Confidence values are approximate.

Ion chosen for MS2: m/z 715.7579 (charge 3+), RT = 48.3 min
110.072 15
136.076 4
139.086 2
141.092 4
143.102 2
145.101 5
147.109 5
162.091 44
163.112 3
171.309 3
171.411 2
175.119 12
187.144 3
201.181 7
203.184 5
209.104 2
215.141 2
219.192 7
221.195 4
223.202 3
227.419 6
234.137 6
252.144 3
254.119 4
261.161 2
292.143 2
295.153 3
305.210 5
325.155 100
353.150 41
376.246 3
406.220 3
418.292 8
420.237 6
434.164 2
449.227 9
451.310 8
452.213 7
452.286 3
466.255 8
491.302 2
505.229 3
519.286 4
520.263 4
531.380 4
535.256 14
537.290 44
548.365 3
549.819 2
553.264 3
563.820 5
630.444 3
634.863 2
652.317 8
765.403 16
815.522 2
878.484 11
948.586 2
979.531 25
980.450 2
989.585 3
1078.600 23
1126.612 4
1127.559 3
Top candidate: [iTRAQ8plex]-ILVQGC[Propionamide]HAAAELIK[iTRAQ8plex], 40%
Precursor neutral mass: 2144.252 Da
Matched peaks: 110.072 imm H, 305.210 cleaved tag, 418.292 b1, 451.310 y1, 531.380 b2, 563.820 b7^2, 630.444 b3, 634.863 b9^2, 815.522 b5, 948.586 y6, 989.585 b6, 1126.612 b7

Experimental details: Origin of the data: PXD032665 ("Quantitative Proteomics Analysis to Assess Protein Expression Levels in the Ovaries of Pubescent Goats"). Source species: Capra hircus. Recorded for this sample: strain: Anhui white goat; material: ovary; itraq mix: prepubertal and pubertal ovaries. The protein sample was treated with trypsin for digestion. The instrument was Q Exactive HF.